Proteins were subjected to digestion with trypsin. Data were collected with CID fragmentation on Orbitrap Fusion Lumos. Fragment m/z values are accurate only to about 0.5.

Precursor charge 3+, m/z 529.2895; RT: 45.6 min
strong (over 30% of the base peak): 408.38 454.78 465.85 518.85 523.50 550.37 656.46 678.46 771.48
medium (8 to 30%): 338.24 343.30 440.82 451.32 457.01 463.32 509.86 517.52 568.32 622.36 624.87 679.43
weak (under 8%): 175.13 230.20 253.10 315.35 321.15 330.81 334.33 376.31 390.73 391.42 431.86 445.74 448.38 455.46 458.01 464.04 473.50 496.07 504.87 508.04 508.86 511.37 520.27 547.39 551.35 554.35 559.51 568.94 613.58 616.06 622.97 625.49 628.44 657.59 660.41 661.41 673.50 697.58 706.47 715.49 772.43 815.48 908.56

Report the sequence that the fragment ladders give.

Precursor m/z 529.2895 at 3+ works out to 1584.847 Da neutral mass.

The y series goes from the C-terminus, and its starting value is water plus a proton (19.018):
y1 175.13: +156.11 = R
y2 338.24: +163.11 = Y
y3 451.32: +113.08 = L/I
y4 550.37: +99.05 = V
y5 678.46: +128.09 = Q
y6 815.48: +137.02 = H
From: last y ion; to: whole peptide (MH+); difference: 770.37 = a gap (residues unknown)

The b-ion series, read from the N-terminus, with a start of 1.007 (one proton):
b1 343.30: +342.29 = L/I with the terminal +229.16
b(n) 656.46: +313.16 = a gap (residues unknown)
b(n) 771.48: +115.02 = D
b(n) 908.56: +137.08 = H

These singly charged ions give only part of the sequence: [TMT6plex]-L[gap 313.16]DHQVLYR. Any L could be I.

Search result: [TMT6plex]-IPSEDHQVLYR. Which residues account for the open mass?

PSE weighs 313.127, for the gap of 313.16.
Calculated mass 1584.846 Da; observed 1584.847 Da.

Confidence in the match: very strong
Peak identities:
m/z 175.13: y1
m/z 315.35: a1
m/z 338.24: y2
m/z 343.30: b1
m/z 408.38: y6++
m/z 451.32: y3
m/z 454.78: b6++
m/z 457.01: y7-H2O++
m/z 465.85: y7++
m/z 509.86: b7-H2O++
m/z 518.85: b7++
m/z 523.50: p-H2O+++
m/z 550.37: y4
m/z 551.35: y4 isotope
m/z 568.32: b8++
m/z 622.36: y10++
m/z 624.87: b9++
m/z 656.46: b4
m/z 657.59: b4 isotope
m/z 678.46: y5
m/z 679.43: y5 isotope
m/z 706.47: b10++
m/z 771.48: b5
m/z 772.43: b5 isotope
m/z 815.48: y6
m/z 908.56: b6